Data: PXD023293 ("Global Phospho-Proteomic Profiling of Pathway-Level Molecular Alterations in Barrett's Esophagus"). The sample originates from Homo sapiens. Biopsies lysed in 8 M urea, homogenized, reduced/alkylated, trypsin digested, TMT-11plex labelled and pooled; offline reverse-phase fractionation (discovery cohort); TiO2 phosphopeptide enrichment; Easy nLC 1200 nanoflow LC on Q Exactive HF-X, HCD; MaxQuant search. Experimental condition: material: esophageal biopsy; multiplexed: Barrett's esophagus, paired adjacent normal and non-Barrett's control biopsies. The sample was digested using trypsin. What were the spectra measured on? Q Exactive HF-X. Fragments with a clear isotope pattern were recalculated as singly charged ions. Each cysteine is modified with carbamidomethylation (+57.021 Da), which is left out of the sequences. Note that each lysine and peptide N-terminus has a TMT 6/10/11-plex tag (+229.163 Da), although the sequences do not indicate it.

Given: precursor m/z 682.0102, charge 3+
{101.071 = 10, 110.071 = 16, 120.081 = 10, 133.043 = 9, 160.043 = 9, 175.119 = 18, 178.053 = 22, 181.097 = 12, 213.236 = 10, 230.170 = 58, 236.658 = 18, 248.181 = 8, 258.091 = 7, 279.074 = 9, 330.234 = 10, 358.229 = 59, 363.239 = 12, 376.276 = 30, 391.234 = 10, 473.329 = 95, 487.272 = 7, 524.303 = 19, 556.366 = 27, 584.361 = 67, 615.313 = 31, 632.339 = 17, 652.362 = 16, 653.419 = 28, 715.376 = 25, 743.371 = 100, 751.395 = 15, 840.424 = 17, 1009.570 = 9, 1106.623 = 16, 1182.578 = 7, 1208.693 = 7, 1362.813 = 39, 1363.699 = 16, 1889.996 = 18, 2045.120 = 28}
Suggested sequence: QPCQPPPVCPT(+79.97)PK 0.99
Modified residues: phosphorylation on T11; Chemical formula: C81[13C]8H145N20[15N]2O26PS2; Mass error: -0.0 ppm; Matched intensity: 60%; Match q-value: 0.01; Residues the ladder does not order: P2-C3, P6-C9, P10-T11
Identified fragments:
{101.071 = 10 [immonium Q], 110.071 = 16 [?], 120.081 = 10 [?], 133.043 = 9 [immonium C(cam)], 160.043 = 9 [?], 175.119 = 18 [?], 178.053 = 22 [?], 181.097 = 12 [?], 213.236 = 10 [?], 230.170 = 58 [intact tag], 236.658 = 18 [?], 248.181 = 8 [?], 258.091 = 7 [PC internal], 279.074 = 9 [PT(+79.97) internal], 330.234 = 10 [a1], 358.229 = 59 [b1], 363.239 = 12 [?], 376.276 = 30 [y1], 391.234 = 10 [PPPV internal], 473.329 = 95 [y2], 487.272 = 7 [?], 524.303 = 19 [?], 556.366 = 27 [y3-H3PO4], 584.361 = 67 [?], 615.313 = 31 [b3], 632.339 = 17 [?], 652.362 = 16 [?], 653.419 = 28 [y4-H3PO4], 715.376 = 25 [a4], 743.371 = 100 [b4], 751.395 = 15 [y4], 840.424 = 17 [b5], 1009.570 = 9 [y7-H3PO4], 1106.623 = 16 [y8-H3PO4], 1182.578 = 7 [?], 1208.693 = 7 [?], 1362.813 = 39 [?], 1363.699 = 16 [?], 1889.996 = 18 [?], 2045.120 = 28 [?]}